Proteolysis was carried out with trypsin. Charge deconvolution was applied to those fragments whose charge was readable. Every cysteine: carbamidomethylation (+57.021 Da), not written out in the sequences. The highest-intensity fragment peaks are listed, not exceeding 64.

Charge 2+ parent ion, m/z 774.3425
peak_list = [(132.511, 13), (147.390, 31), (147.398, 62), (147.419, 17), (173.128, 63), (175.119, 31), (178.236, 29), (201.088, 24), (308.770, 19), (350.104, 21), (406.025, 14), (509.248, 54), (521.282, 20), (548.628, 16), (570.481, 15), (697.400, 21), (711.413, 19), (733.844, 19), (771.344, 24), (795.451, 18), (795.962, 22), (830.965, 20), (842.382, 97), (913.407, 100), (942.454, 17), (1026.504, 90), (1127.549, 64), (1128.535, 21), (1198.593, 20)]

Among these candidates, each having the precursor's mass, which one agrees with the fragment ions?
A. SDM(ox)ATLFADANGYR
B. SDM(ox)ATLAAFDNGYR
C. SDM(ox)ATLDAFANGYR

Selected: B, SDM(ox)ATLAAFDNGYR. The b and y ions that match come to 7 for A, 9 for B and 7 for C.

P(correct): 99%
What each peak is:
  175.119 y1
  350.104 b3
  509.248 y4
  771.344 y6
  842.382 y7
  913.407 y8
  1026.504 y9
  1127.549 y10
  1198.593 y11